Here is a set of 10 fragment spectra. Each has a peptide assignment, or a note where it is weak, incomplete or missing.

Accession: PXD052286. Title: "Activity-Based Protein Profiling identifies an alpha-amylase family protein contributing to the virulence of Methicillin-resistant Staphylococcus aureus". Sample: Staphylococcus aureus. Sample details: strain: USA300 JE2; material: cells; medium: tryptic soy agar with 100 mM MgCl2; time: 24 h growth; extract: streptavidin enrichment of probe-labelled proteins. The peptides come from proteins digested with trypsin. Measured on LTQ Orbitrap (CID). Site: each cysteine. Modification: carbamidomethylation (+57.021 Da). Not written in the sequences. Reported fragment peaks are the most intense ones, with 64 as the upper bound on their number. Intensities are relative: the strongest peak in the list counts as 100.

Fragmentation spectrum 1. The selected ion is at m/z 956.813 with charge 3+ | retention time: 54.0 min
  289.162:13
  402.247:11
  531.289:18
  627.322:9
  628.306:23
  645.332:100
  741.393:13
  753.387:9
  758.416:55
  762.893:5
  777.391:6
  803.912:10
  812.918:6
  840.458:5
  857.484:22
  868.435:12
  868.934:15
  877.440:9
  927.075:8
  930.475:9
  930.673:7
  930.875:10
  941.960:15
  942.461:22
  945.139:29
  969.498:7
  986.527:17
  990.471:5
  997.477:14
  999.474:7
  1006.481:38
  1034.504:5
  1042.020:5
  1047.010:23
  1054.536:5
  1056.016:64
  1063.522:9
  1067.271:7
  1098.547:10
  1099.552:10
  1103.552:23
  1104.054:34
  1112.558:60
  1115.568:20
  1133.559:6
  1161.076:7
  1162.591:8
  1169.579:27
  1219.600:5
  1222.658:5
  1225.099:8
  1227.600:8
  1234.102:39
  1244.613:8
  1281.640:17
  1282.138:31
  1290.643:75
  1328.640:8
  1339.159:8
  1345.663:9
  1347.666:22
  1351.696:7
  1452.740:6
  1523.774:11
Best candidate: IGMISEIVHLEETATEEEVLNELNR
Certainty: 99%
Chemical formula: C122H202N32O45S
Bonds covered: 15 of 24
Organism: Staphylococcus aureus
Assignments: y2 at 289.16 | y3 at 402.25 | y4 at 531.29 | y5-H2O at 627.32 | y5-NH3 at 628.31 | y5 at 645.33 | y6-NH3 at 741.39 | b14-H2O++ at 753.39 | y6 at 758.42 | b15-H2O++ at 803.91 | b15++ at 812.92 | y7-NH3 at 840.46 | y7 at 857.48 | b16-H2O++ at 868.44 | b16-H2O++ 13C at 868.93 | b16++ at 877.44 | b17++ at 941.96 | b17++ 13C at 942.46 | y8-NH3 at 969.50 | y8 at 986.53 | b18-H2O++ at 997.48 | b18++ at 1006.48 | b19-H2O++ at 1047.01 | b19++ at 1056.02 | y9-NH3 at 1098.55 | y9-NH3 13C at 1099.55 | b20-H2O++ at 1103.55 | b20-H2O++ 13C at 1104.05 | b20++ at 1112.56 | y9 at 1115.57 | b21-NH3++ at 1161.08 | b21++ at 1169.58 | b11 at 1222.66 | b22-H2O++ at 1225.10 | y21++ at 1227.60 | b22++ at 1234.10 | y10 at 1244.61 | b23-H2O++ at 1281.64 | b23-NH3++ at 1282.14 | b23++ at 1290.64 | y11-NH3 at 1328.64 | b24-NH3++ at 1339.16 | y11 at 1345.66 | b24++ at 1347.67 | b12 at 1351.70 | b13 at 1452.74 | b14 at 1523.77

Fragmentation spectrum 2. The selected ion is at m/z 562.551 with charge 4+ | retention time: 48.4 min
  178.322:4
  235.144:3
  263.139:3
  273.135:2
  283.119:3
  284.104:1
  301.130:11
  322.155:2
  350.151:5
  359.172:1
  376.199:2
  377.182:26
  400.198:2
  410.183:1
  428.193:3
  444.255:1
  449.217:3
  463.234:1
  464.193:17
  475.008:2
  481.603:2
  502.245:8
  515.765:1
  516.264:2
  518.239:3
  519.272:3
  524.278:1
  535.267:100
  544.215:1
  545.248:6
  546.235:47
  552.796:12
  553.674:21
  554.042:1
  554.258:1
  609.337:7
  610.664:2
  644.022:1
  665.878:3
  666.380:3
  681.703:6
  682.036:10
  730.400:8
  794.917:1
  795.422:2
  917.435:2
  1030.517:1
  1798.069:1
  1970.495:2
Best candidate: GFNVQIEELIGDFYKPIHK
Certainty: 90%
Chemical formula: C106H159N25O29
Bonds covered: 8 of 18
Assignments: b3-H2O at 301.13 | b4-H2O at 400.20 | y11+++ at 444.26 | y8-NH3++ at 515.77 | y8++ at 524.28 | y9++ at 552.80 | y10++ at 609.34 | y15+++ at 610.66 | y11++ at 665.88 | y11++ 13C at 666.38 | y17+++ at 681.70 | y17+++ 13C at 682.04 | y12++ at 730.40 | y13++ at 794.92 | b8 at 917.44 | b9 at 1030.52

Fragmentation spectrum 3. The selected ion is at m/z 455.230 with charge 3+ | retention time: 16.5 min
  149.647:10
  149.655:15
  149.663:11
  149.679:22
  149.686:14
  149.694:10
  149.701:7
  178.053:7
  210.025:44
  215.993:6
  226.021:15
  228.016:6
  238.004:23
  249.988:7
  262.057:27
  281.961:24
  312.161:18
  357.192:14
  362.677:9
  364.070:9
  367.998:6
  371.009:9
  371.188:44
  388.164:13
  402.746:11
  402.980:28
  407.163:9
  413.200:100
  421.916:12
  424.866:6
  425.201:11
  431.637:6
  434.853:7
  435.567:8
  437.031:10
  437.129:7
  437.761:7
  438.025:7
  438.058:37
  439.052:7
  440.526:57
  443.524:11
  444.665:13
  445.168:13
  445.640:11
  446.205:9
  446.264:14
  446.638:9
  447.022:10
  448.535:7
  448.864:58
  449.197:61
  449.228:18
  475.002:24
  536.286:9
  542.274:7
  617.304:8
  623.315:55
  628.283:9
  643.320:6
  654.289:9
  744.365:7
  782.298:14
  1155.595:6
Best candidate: GHVYNGISGGQFK
Certainty: 85%
Also possible: something else - 15%
Chemical formula: C61H90N18O18
Bonds covered: 3 of 12
Assignments: y6++ at 312.16 | b7-NH3++ at 362.68 | b7++ at 371.19 | precursor-H2O+++ at 449.23 | y5 at 536.29 | y6 at 623.32 | b6 at 628.28

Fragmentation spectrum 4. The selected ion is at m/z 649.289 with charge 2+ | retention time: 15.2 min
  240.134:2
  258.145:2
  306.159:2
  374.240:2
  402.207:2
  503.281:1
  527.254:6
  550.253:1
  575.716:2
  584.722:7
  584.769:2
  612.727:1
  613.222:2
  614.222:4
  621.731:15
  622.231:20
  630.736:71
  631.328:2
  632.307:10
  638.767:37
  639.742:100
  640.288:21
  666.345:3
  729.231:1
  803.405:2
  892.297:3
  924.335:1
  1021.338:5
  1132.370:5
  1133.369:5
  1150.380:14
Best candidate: EDSYHYEGGIK
Certainty: 90%
Chemical formula: C57H80N14O21
Bonds covered: 6 of 10
Assignments: y4 at 374.24 | y7++ at 402.21 | y5 at 503.28 | y9++ at 527.25 | y10++ at 584.77 | b5-H2O at 614.22 | precursor-H2O++ at 640.29 | y6 at 666.35 | y7 at 803.41 | b7 at 924.34

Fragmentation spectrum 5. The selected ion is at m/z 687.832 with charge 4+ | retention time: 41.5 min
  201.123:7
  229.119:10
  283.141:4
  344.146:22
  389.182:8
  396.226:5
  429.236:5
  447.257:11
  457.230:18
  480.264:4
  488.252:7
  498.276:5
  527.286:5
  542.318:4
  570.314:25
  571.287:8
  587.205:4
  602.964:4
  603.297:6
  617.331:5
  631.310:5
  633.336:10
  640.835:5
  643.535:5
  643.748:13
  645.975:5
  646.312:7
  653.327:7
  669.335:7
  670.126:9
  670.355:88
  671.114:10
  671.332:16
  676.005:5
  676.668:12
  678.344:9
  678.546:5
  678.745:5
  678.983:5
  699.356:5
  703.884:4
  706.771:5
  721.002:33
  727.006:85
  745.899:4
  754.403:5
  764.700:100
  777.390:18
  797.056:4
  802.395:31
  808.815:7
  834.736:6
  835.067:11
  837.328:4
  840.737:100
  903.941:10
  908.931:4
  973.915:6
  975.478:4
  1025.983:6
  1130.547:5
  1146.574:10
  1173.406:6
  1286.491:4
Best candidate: DLDLLENEFNEHPEWHLHIYGK
Certainty: 90%
Chemical formula: C126H178N32O38
Bonds covered: 8 of 21
Organism: Staphylococcus aureus
Assignments: a2 at 201.12 | b2 at 229.12 | b3 at 344.15 | a4 at 429.24 | b4 at 457.23 | y8++ at 527.29 | a5 at 542.32 | b5 at 570.31 | y14+++ at 602.96 | y14+++ 13C at 603.30 | y15+++ at 645.98 | y15+++ 13C at 646.31 | b6 at 699.36 | y17+++ at 727.01 | y18+++ at 764.70 | y19+++ at 802.40 | y20+++ at 840.74 | y14++ at 903.94

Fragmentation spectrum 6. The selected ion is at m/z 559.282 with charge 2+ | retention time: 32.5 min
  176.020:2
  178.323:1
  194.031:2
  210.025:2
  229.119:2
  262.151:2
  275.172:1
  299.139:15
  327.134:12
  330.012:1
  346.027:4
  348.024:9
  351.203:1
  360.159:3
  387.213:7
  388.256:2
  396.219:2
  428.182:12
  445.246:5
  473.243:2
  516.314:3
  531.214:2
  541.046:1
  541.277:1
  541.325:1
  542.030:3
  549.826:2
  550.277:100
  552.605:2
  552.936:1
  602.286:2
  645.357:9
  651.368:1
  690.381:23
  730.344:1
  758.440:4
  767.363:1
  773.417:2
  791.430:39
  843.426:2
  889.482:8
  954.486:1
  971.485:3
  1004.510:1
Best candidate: YYTPLEFGK
Certainty: 98%
Chemical formula: C55H76N10O15
Bonds covered: 4 of 8
Organism: Staphylococcus aureus
Assignments: a2 at 299.14 | b2 at 327.13 | y3 at 351.20 | y7-H2O++ at 387.21 | y7++ at 396.22 | b3 at 428.18 | precursor-H2O++ at 550.28 | y6 at 690.38 | b6 at 767.36 | y7-H2O at 773.42 | y7 at 791.43 | y8 at 954.49

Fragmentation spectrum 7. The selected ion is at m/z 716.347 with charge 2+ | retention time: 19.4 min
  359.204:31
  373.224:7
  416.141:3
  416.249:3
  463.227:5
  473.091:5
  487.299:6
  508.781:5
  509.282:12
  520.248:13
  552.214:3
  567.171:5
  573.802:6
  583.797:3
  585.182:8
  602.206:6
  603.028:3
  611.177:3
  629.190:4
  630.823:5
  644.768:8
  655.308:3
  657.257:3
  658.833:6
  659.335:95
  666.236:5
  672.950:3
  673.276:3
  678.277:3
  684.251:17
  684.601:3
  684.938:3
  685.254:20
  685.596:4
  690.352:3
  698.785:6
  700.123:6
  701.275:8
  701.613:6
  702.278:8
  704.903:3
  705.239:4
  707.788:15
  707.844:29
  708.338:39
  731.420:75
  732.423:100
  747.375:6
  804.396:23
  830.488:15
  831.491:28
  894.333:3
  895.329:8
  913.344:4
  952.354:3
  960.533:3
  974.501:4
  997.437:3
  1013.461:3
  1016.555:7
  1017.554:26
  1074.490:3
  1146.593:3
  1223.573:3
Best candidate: DGNEGEVPFKPSR
Certainty: 99%
Chemical formula: C61H94N18O22
Bonds covered: 6 of 12
Organism: Staphylococcus aureus
Assignments: y3 at 359.20 | internal PFK at 373.22 | b4 at 416.14 | y4 at 487.30 | y9++ at 508.78 | b6-NH3 at 585.18 | b6 at 602.21 | y12++ at 658.83 | a7 at 673.28 | b7-NH3 at 684.25 | b7 at 701.28 | y6 at 731.42 | y7 at 830.49 | y9 at 1016.56

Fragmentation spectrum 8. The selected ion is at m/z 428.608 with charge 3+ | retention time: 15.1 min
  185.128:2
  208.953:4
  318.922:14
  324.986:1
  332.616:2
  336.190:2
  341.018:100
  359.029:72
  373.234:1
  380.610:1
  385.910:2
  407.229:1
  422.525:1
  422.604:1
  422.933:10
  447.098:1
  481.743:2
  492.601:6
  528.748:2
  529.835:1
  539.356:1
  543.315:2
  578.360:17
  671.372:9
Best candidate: KPVITPIKPYK
Certainty: 90%
Chemical formula: C63H106N14O14
Bonds covered: 4 of 10
Organism: Staphylococcus aureus
Assignments: y6++ at 373.23 | y10+++ at 385.91 | y3 at 407.23 | precursor-H2O+++ at 422.60 | precursor-NH3+++ at 422.93 | y9++ at 529.84 | b5 at 539.36 | y10++ at 578.36

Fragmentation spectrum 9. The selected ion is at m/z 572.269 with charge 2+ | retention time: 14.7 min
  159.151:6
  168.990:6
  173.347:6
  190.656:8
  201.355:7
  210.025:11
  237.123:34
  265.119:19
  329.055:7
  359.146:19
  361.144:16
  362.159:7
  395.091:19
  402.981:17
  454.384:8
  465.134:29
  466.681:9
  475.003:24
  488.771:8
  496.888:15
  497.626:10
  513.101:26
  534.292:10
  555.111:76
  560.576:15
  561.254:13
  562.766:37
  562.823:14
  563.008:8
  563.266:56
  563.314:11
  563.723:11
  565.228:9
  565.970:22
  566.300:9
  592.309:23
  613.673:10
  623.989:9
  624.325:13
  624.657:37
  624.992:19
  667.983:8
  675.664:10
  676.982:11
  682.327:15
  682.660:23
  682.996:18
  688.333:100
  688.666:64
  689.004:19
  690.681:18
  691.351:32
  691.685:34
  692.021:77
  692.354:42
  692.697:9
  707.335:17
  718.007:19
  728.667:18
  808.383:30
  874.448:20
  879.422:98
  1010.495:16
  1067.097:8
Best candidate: TYATDPNYAK
Certainty: 90%
Chemical formula: C51H74N12O18
Bonds covered: 4 of 9
Assignments: a2 at 237.12 | b2 at 265.12 | precursor-H2O++ at 563.27 | y5 at 592.31 | y6 at 707.34 | y7 at 808.38 | y8 at 879.42

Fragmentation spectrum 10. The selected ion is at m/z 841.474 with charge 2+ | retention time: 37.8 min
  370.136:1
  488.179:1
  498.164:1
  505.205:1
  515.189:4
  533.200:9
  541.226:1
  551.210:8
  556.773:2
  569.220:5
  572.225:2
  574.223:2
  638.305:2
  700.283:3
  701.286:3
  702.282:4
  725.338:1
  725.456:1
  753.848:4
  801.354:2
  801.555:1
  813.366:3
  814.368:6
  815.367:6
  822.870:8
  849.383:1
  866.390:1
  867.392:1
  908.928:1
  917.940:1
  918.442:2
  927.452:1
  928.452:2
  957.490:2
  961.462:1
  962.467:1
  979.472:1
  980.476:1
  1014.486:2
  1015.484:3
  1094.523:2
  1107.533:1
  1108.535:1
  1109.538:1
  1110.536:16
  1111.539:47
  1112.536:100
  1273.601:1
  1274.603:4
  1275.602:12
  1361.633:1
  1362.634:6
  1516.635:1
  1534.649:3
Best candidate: GAIVTLVAGPTTLEDPK
Certainty: 60%
Also possible: something else - 40%
Assignments: b8 at 725.46 | y9 at 957.49